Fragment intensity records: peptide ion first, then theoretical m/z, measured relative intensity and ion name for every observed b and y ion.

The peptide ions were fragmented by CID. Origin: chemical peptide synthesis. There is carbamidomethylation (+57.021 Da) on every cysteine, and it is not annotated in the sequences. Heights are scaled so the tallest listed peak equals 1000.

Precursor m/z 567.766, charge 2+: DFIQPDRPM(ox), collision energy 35
166.053 [150] "y1"
263.103 [230] "b2"
376.187 [320] "b3"
380.176 [50] "y6²⁺"
419.207 [40] "y3"
436.718 [170] "y7²⁺"
485.243 [70] "b8²⁺"
504.245 [280] "b4"
510.253 [20] "y8²⁺"
534.234 [30] "y4"
631.287 [1000] "y5"
759.345 [260] "y6"
872.429 [90] "y7"
969.479 [610] "b8"

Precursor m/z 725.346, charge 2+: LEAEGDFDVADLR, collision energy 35
243.134 [190] "b2"
288.203 [320] "y2"
314.171 [160] "b3"
403.230 [210] "y3"
418.219 [90] "y7²⁺"
443.214 [180] "b4"
474.267 [390] "y4"
475.733 [80] "y8²⁺"
500.235 [80] "b5"
504.243 [20] "y9²⁺"
568.765 [40] "y10²⁺"
573.336 [230] "y5"
604.283 [750] "y11²⁺"
615.262 [180] "b6"
668.804 [90] "y12²⁺"
688.362 [450] "y6"
762.330 [130] "b7"
835.431 [440] "y7"
877.357 [170] "b8"
950.458 [270] "y8"
976.426 [240] "b9"
1007.479 [1000] "y9"
1047.463 [150] "b10"
1136.522 [390] "y10"
1162.490 [250] "b11"
1207.559 [790] "y11"
1275.574 [80] "b12"

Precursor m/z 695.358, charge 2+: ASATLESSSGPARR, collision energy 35
230.114 [29] "b3"
331.161 [130] "b4"
365.701 [58] "y7²⁺"
409.217 [1000] "y8²⁺"
444.245 [43] "b5"
473.739 [116] "y9²⁺"
499.310 [72] "y4"
530.281 [145] "y10²⁺"
556.331 [217] "y5"
573.288 [145] "b6"
580.805 [159] "y11²⁺"
608.302 [72] "b13²⁺"
616.323 [290] "y12²⁺"
643.363 [275] "y6"
659.839 [130] "y13²⁺"
660.320 [116] "b7"
730.395 [101] "y7"
747.352 [14] "b8"
817.427 [420] "y8"
946.470 [101] "y9"
1059.554 [43] "y10"
1160.602 [43] "y11"
1215.596 [551] "b13"

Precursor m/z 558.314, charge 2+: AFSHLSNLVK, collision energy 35
219.113 [90] "b2"
246.181 [100] "y2"
280.674 [20] "y5²⁺"
306.145 [60] "b3"
359.265 [60] "y3"
379.185 [30] "b7²⁺"
405.745 [430] "y7²⁺"
435.727 [50] "b8²⁺"
443.204 [200] "b4"
449.261 [1000] "y8²⁺"
473.308 [250] "y4"
485.261 [50] "b9²⁺"
522.795 [250] "y9²⁺"
643.320 [70] "b6"
673.424 [620] "y6"
757.363 [80] "b7"
810.483 [220] "y7"
870.447 [290] "b8"
897.515 [440] "y8"
969.515 [520] "b9"

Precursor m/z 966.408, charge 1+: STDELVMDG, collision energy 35
421.175 [20] "y4"
433.157 [30] "b4"
534.259 [30] "y5"
546.241 [210] "b5"
645.309 [860] "b6"
663.302 [30] "y6"
776.349 [660] "b7"
778.329 [20] "y7"
891.376 [1000] "b8"

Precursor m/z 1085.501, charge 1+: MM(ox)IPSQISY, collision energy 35
392.167 [40] "b3"
510.256 [20] "y4"
576.252 [20] "b5"
694.341 [1000] "y6"
704.311 [320] "b6"
807.425 [290] "y7"
817.395 [980] "b7"
904.427 [330] "b8"
954.460 [10] "y8"

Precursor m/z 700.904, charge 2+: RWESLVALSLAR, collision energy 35
246.156 [38] "y2"
315.700 [38] "y6²⁺"
343.188 [113] "b2"
359.240 [38] "y3"
386.211 [38] "b6²⁺"
421.730 [76] "b7²⁺"
446.272 [113] "y4"
472.230 [340] "b3"
478.272 [38] "b8²⁺"
521.788 [94] "b9²⁺"
559.262 [170] "b4"
613.848 [94] "b11²⁺"
622.854 [19] "y11²⁺"
630.393 [226] "y6"
672.346 [283] "b5"
729.462 [208] "y7"
771.415 [415] "b6"
842.452 [566] "b7"
929.578 [1000] "y9"
955.536 [377] "b8"
1042.568 [264] "b9"
1058.620 [396] "y10"
1155.652 [226] "b10"
1226.689 [528] "b11"
1244.700 [849] "y11"

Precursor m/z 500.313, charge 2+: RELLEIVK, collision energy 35
147.113 [110] "y1"
246.181 [210] "y2"
286.151 [20] "b2"
321.184 [20] "b5²⁺"
359.265 [210] "y3"
377.727 [20] "b6²⁺"
399.235 [40] "b3"
427.261 [40] "b7²⁺"
488.308 [50] "y4"
512.319 [80] "b4"
601.392 [20] "y5"
641.362 [890] "b5"
714.476 [30] "y6"
754.446 [1000] "b6"
843.519 [40] "y7"
853.514 [880] "b7"

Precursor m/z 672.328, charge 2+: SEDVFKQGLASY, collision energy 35
217.082 [70] "b2"
269.113 [370] "y2"
332.109 [330] "b3"
340.150 [180] "y3"
431.177 [310] "b4"
453.234 [40] "y4"
457.243 [20] "y8²⁺"
502.756 [30] "b9²⁺"
506.777 [20] "y9²⁺"
510.256 [100] "y5"
538.275 [120] "b10²⁺"
564.290 [100] "y10²⁺"
578.246 [370] "b5"
581.791 [510] "b11²⁺"
628.812 [30] "y11²⁺"
638.314 [210] "y6"
706.341 [80] "b6"
766.409 [660] "y7"
834.399 [210] "b7"
891.421 [100] "b8"
913.478 [1000] "y8"
1004.505 [690] "b9"
1012.546 [140] "y9"
1075.542 [780] "b10"
1127.573 [240] "y10"
1162.574 [130] "b11"